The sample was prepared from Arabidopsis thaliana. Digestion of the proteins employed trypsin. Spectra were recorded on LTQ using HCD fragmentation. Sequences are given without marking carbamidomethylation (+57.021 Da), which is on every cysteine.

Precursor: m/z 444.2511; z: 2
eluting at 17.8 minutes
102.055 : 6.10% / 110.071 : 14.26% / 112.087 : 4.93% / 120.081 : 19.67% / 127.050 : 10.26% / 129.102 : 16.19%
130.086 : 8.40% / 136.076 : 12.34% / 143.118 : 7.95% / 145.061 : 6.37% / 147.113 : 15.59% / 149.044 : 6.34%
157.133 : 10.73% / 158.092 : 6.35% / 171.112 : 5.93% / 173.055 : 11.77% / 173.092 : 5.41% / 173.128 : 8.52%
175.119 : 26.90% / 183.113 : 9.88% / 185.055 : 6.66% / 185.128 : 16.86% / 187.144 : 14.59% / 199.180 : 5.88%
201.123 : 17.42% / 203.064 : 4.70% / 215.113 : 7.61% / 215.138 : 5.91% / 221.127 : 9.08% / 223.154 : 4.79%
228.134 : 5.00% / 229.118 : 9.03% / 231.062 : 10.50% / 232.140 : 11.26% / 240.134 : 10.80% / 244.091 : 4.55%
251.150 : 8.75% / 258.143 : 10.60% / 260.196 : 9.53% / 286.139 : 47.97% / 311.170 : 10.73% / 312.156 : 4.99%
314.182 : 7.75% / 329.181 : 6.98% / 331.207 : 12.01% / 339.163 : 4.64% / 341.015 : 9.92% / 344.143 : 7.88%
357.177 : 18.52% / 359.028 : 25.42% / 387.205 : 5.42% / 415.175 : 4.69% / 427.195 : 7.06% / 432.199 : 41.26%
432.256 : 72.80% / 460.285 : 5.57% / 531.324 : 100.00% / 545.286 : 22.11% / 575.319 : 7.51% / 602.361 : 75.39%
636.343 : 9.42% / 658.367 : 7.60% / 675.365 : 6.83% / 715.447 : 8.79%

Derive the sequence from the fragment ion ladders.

A neutral mass of 886.488 Da follows from the precursor at m/z 444.2511 with charge 2+.

y ions: C-terminus first, starting mass water plus a proton (19.018):
y1 175.119: +156.101 = R
y2 232.140: +57.021 = G
y3 331.207: +99.067 = V
y4 432.256: +101.049 = T
y5 531.324: +99.068 = V
y6 602.361: +71.037 = A
y7 715.447: +113.086 = L/I
Delta (MH+ - last y): 172.05 = perhaps D + G (order unknown)

b series read N-terminus first; origin at a proton (1.007):
b2 173.055: +172.048 = perhaps D + G (order unknown)
b3 286.139: +113.084 = L/I
b4 357.177: +71.038 = A

What the steps support is {172.048}LAVTVGR; they leave the rest open. L = Leu or Ile.

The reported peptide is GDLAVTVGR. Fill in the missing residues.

Gap 172.048 -> GD (172.048)
The peptide's calculated mass is 886.487 Da.

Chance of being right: 99%
Peak annotations: immonium R-NH3 = 112.087, internal-AV-CO = 143.118, a2 = 145.061, internal-LA-CO = 157.133, y1-NH3 = 158.092, internal-AV = 171.112, b2 = 173.055, internal-VT-CO = 173.128, y1 = 175.119, internal-VT-H2O = 183.113, internal-LA = 185.128, internal-VT = 201.123, y2-NH3 = 215.113, internal-DL = 229.118, y2 = 232.140, a3 = 258.143, b3 = 286.139, y3-NH3 = 314.182, a4 = 329.181, y3 = 331.207, b4-H2O = 339.163, b4 = 357.177, y4 = 432.256, y5 = 531.324, y6 = 602.361, y7 = 715.447